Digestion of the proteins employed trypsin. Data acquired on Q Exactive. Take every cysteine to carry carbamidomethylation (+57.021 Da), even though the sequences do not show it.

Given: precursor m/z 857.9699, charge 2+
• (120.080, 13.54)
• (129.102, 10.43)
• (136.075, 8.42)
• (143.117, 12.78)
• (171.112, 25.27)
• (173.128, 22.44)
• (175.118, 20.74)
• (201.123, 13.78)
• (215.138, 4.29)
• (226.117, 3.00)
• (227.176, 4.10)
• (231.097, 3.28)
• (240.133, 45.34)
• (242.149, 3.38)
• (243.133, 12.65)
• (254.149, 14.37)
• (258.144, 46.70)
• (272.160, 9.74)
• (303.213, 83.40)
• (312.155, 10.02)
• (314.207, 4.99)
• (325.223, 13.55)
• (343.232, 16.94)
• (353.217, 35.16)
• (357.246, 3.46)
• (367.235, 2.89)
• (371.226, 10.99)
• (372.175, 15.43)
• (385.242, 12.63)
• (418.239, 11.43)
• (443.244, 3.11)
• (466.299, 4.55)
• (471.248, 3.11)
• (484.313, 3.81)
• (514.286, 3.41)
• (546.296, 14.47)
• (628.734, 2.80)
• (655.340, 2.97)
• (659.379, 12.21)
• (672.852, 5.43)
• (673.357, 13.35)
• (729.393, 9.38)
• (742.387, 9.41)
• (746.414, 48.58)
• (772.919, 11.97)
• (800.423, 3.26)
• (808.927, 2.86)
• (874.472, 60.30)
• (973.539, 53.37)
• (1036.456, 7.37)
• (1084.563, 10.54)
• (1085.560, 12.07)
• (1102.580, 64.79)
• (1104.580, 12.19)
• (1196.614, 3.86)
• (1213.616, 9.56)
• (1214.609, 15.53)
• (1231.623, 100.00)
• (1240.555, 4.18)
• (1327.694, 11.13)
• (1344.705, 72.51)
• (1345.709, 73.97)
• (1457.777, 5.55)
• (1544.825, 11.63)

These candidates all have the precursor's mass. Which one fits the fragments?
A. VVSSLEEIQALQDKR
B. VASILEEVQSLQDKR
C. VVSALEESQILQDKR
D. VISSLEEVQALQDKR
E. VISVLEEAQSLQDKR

Choice B (VASILEEVQSLQDKR).

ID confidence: very high, 99%
Interpreted peaks: {"y10+": 1231.623, "y2+": 303.213, "y11+ isotope": 1345.709, "y11+": 1344.705, "y9+": 1102.580, "y7+": 874.472, "y8+": 973.539, "y6+": 746.414, "b3+": 258.144, "b3-H2O+": 240.133, "b4-H2O+": 353.217, "b2+": 171.112, "int. SI-CO": 173.128, "y1+": 175.118, "a4+": 343.232, "y10-NH3+": 1214.609, "int. LEE": 372.175, "y4+": 546.296, "int. ASI-H2O": 254.149, "int. SI": 201.123, "a2+": 143.117, "int. LE": 243.133, "int. ASIL": 385.242, "y5+": 659.379, "y9-NH3+": 1085.560, "y13++": 772.919, "y13+": 1544.825, "y3+": 418.239, "y11-NH3+": 1327.694, "b4+": 371.226, "y9-H2O+": 1084.563, "int. ASI": 272.160, "y10-H2O+": 1213.616, "b7+": 742.387, "y12++": 729.393, "y12+": 1457.777, "y11++": 672.852, "int. SIL": 314.207, "b5-H2O+": 466.299, "int. LE-CO": 215.138, "int. IL": 227.176, "b5+": 484.313, "int. LQ": 242.149}